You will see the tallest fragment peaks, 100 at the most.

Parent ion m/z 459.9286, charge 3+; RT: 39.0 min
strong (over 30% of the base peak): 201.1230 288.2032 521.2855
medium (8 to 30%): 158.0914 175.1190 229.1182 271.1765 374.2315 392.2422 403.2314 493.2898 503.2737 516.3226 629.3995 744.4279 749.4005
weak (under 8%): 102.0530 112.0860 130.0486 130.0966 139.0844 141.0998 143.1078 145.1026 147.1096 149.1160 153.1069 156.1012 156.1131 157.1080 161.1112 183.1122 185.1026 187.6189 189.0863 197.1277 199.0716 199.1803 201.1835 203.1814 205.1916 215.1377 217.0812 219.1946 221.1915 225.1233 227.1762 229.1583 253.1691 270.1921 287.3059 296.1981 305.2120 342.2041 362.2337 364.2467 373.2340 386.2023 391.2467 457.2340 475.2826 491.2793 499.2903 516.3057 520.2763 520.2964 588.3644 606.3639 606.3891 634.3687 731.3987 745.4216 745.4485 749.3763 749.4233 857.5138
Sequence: (+304.21)-SEIDLLDIR
Estimated probability: 99%
Mods: an iTRAQ 8-plex tag on the N-terminus
Monoisotopic mass: 1376.7818 Da
Intensity explained: 72%
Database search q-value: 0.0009
Order not shown by the fragments: none
What each peak is:
- y2, 288.2032
- b2, 521.2855
- ID-CO internal, 201.1230
- y1, 175.1190
- b1, 392.2422
- a2, 493.2898
- y6, 744.4279
- y3, 403.2314
- b4, 749.4005
- ID internal, 229.1182
- y5, 629.3995
- y2-NH3, 271.1765
- b2-H2O, 503.2737
- y1-NH3, 158.0914
- y4, 516.3057
- IDL internal, 342.2041
- y3-NH3, 386.2023
- b3, 634.3687
- LL-CO internal, 199.1803
- whole tag, 305.2120
- a1, 364.2467
- y4-NH3, 499.2903
- y2-H2O, 270.1921
- immonium R-NH3, 112.0860
- b4-H2O, 731.3987
- y7, 857.5138
- y1-H2O, 157.1080
- LL internal, 227.1762

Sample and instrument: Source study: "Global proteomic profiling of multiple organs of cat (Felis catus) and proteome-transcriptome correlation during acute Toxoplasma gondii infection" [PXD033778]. organism=Felis catus. Experimental condition: time: 7 days post-infection. The peptides come from proteins digested with trypsin. Instrument | TripleTOF 5600.